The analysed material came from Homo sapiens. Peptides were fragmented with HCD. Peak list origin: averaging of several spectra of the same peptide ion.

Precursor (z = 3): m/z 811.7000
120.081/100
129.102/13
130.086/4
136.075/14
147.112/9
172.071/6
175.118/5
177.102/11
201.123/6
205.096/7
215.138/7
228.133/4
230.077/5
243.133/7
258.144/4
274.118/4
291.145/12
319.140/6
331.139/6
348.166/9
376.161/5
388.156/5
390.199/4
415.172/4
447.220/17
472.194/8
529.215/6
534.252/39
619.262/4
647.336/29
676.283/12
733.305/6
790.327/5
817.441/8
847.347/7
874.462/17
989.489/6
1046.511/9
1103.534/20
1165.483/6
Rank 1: GGGFGGGGFGGGFGGGFGGDGGLLSGNEK
ID confidence: highly likely, 90%
Chemical formula: C106H149N31O36 | Protein match: Keratin, type I cytoskeletal 10 (KRT10, P13645) | Position in protein: 119-147 | Residues the ladder does not order: G6-F17, G22-L23, N27-E28
Marked peaks: y1 (147.112); y3 (390.199); y4 (447.220); y5 (534.252); y6 (647.336); y8 (817.441); y9 (874.462); y10 (989.489); y11 (1046.511); y12 (1103.534); b3 (172.071); b4 (319.140); b5 (376.161); y1-H2O (129.102); y1-NH3 (130.086); y2-H2O (258.144); b6-H2O (415.172); b7-H2O (472.194); b8-H2O (529.215); b9-H2O (676.283); b10-H2O (733.305); b11-H2O (790.327); b12-H2O (847.347); b16-H2O (1165.483); a4 (291.145); a5 (348.166); internal-GF-CO (177.102); internal-LS (201.123); internal-GF (205.096); internal-GGL (228.133); internal-GGD (230.077); imm(F) (120.081)